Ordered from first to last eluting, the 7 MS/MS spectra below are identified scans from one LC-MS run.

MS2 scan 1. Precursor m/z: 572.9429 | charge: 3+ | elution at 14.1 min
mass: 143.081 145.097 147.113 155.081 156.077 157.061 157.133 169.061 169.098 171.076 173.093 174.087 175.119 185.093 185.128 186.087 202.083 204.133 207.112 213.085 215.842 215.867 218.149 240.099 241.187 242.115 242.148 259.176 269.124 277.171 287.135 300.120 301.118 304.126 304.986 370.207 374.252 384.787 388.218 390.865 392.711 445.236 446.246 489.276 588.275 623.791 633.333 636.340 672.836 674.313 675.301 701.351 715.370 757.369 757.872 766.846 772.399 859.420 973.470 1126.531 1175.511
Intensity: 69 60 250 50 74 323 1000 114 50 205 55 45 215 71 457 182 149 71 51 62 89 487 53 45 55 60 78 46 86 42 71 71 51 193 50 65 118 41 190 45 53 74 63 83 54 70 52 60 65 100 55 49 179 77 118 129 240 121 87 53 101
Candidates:
1) ALGQTASDNSGPEDAKR	very strong
Fragment assignments:
175.119,y1
374.252,y3
489.276,y4
715.370,y6
772.399,y7
859.420,y8
973.470,y9
1175.511,y11
588.275,y11++
623.791,y12++
674.313,y13++
766.846,y15++
185.128,b2
242.148,b3
370.207,b4
157.133,a2
145.097,internal TA-CO
155.081,internal GP
173.093,internal TA
174.087,internal NS-CO
186.087,internal GQ
202.083,internal NS
242.115,internal SGP
269.124,internal GQT-H2O
287.135,internal GQT

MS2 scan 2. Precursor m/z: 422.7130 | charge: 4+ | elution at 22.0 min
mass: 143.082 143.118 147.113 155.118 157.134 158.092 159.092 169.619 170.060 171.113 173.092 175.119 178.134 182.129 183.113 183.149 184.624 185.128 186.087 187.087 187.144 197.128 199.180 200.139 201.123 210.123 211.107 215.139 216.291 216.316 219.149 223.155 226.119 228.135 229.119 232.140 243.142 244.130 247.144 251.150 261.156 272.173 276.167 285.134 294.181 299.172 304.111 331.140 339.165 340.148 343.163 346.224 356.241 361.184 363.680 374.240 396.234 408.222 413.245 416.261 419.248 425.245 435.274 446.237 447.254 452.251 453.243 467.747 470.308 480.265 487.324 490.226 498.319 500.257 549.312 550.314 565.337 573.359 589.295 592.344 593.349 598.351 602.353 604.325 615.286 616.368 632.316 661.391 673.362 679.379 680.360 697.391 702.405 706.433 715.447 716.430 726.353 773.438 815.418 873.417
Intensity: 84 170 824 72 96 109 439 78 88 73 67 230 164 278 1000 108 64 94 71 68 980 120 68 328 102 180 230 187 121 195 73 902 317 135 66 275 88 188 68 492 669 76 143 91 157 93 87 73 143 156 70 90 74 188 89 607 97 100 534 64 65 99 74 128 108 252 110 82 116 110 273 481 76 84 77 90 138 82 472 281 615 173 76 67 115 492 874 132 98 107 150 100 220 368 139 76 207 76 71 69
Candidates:
1) RKAESGWFHVEEGR	strong
Fragment assignments:
175.119,y1
232.140,y2
361.184,y3
490.226,y4
589.295,y5
726.353,y6
363.680,y6++
873.417,y7
356.241,b3
243.142,b4++
815.418,b7
158.092,y1-NH3
169.619,b3-H2O++
159.092,immonium W
Probable second peptide in the scan: HILANFK/2 at m/z 421.75, with y1 147.113, b2 251.150, y2 294.181, y3 408.222, b4 435.274, b5 549.312, y5 592.344

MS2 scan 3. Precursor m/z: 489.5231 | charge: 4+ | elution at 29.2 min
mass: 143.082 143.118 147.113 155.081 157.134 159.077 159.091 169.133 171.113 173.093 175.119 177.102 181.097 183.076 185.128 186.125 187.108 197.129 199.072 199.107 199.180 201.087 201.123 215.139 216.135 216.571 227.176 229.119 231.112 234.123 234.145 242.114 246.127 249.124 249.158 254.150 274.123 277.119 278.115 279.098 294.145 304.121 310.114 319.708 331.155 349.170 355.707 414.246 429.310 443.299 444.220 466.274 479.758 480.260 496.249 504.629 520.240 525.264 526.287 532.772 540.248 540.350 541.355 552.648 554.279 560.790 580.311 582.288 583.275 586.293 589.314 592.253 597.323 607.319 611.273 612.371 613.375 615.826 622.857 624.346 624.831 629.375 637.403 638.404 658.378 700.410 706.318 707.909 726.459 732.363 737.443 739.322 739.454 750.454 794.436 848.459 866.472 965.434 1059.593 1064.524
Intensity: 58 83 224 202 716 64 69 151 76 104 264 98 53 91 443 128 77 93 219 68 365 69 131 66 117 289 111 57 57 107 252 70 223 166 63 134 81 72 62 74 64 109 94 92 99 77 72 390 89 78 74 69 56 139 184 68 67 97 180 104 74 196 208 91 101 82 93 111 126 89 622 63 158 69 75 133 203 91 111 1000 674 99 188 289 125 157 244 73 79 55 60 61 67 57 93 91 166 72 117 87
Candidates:
1) EAVSGPVAGKPFRPQSLSK	strong
Fragment assignments:
147.113,y1
234.145,y2
1059.593,y9
622.857,y11++
658.378,y12++
707.909,y13++
504.629,y14+++
552.648,y16+++
201.087,b2
216.135,y2-H2O
183.076,b2-H2O
173.093,a2
Probable second peptide in the scan: GKLEAIITPPPAKK/3 at m/z 488.30, with b2 186.125, y4 443.299, y5 540.350, b6 612.371, y6 637.403

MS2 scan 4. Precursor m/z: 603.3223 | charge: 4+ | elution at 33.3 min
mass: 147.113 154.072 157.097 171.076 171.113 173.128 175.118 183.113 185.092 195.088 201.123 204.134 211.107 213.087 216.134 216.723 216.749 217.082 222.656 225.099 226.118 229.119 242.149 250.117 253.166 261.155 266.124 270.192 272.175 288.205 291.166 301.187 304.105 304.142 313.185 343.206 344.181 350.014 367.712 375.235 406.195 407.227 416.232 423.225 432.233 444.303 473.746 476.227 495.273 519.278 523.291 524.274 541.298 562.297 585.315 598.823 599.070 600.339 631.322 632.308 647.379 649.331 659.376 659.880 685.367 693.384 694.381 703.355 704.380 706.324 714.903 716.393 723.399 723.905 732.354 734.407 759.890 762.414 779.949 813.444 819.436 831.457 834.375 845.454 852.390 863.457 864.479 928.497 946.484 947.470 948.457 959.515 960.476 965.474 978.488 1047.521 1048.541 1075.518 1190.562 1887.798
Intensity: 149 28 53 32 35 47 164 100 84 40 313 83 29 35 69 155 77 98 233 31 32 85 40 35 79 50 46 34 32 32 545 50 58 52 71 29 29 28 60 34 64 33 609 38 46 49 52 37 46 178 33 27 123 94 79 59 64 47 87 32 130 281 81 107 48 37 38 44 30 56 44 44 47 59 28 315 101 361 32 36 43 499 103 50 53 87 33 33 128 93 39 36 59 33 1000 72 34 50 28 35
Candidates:
1) EVAGHTEQLQISKTEVTDLRR	strong
Fragment assignments:
175.118,y1
444.303,y3
222.656,y3++
495.273,y8++
659.376,y11++
723.399,y12++
779.949,y13++
685.367,y17+++
704.380,y18+++
229.119,b2
852.390,b8
965.474,b9
714.903,y12-NH3++
211.107,b2-H2O
476.227,b5-H2O
706.324,b7-H2O
834.375,b8-H2O
947.470,b9-H2O
1075.518,b10-H2O
201.123,a2
598.823,prec-H2O++++
599.070,prec-NH3++++
659.880,y11++ M+1
723.905,y12++ M+1

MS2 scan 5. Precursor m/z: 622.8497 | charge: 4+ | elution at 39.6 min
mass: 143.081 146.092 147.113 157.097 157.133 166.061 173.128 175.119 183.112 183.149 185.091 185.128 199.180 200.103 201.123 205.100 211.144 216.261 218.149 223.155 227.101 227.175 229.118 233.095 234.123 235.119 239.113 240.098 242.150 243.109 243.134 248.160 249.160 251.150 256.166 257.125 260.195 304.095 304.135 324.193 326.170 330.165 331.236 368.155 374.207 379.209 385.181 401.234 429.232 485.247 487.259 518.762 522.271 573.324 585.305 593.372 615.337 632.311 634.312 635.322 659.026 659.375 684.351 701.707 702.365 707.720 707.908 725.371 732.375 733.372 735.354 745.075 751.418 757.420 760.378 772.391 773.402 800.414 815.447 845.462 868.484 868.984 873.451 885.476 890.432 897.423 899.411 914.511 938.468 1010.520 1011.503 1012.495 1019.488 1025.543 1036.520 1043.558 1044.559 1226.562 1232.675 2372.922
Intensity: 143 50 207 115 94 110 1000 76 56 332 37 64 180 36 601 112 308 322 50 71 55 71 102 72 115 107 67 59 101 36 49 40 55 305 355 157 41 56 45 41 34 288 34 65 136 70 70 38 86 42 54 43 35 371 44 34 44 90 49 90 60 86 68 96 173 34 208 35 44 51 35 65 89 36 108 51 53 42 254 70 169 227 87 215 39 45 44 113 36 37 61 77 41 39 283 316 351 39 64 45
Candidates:
1) AALLQQQPHSPPPPLRPSPVTTR	strong
Fragment assignments:
175.119,y1
573.324,y5
757.420,y7
379.209,y7++
659.375,y12++
707.908,y13++
751.418,y14++
868.484,y16++
745.075,y20+++
143.081,b2
256.166,b3
868.984,y16++ M+1
Probable second peptide in the scan: TVEVLEPEVTK/2 at m/z 622.34, with y1 147.113, b2 201.123, y2 248.160, b3 330.165, b4 429.232, y6 702.365, y7 815.447, y8 914.511, y9 1043.558

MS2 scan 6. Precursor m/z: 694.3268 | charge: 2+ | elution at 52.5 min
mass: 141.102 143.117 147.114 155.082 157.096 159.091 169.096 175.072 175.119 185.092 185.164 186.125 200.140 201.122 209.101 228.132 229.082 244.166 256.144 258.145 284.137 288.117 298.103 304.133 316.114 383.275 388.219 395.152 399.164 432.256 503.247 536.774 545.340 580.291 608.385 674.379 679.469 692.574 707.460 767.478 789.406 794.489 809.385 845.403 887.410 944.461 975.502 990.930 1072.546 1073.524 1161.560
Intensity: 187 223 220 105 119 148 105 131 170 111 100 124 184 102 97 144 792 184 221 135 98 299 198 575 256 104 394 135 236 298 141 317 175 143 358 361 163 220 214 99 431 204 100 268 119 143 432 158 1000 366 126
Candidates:
1) (ac)-ADSPWDEIREK	very strong
Fragment assignments:
147.114,y1
432.256,y3
545.340,y4
674.379,y5
789.406,y6
975.502,y7
1072.546,y8
536.774,y8++
580.291,y9++
229.082,b2
316.114,b3
258.145,y2-H2O
298.103,b3-H2O
395.152,b4-H2O
288.117,a3
157.096,internal SP-CO
185.092,internal SP
256.144,internal PW-CO
284.137,internal PW
399.164,internal PWD
159.091,immonium W

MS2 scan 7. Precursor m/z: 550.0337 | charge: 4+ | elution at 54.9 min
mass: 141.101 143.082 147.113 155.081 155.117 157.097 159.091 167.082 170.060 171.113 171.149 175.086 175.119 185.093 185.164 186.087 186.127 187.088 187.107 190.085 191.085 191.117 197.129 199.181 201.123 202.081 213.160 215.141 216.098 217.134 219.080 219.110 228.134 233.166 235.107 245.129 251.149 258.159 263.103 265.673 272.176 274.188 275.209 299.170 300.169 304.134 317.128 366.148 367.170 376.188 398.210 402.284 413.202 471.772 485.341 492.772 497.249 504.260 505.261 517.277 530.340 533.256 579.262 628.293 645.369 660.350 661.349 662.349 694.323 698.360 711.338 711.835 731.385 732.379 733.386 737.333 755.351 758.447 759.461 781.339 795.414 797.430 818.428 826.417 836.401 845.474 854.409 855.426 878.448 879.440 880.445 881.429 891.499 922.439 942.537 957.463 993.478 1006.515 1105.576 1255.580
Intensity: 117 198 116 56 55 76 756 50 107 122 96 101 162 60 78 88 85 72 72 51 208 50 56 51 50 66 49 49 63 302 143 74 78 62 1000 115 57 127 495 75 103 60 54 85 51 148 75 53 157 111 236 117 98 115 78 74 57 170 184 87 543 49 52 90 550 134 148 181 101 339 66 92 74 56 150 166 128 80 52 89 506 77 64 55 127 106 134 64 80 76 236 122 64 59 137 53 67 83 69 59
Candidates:
1) DFIWGHREDVPSLDGAVRK	very strong
Fragment assignments:
147.113,y1
402.284,y3
530.340,y5
265.673,y5++
645.369,y6
758.447,y7
845.474,y8
942.537,y9
471.772,y9++
818.428,y15++
263.103,b2
376.188,b3
1255.580,b10
628.293,b10++
711.338,b12-H2O++
711.835,b12-NH3++
235.107,a2
228.134,internal GAV
413.202,internal PSLD
159.091,immonium W
Probable second peptide in the scan: SMFAGVPTMR/2 at m/z 548.77, with y1 175.119, b2 219.080, b3 366.148, y4 504.260, y6 660.350, y7 731.385

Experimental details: Sample source (organism): Bos taurus. The study asks how an enhanced plane of nutrition in early life affects the anterior pituitary proteome of heifer calves. Calves were fed a high or moderate plane of nutrition from 3 to 21 weeks of age. Anterior pituitary tissue was then harvested for label-free proteomics. Sample conditions: material: anterior pituitary; time: 21 weeks of age. Enzymatic digestion was performed using trypsin. How were the spectra acquired? On Q Exactive HF, using HCD.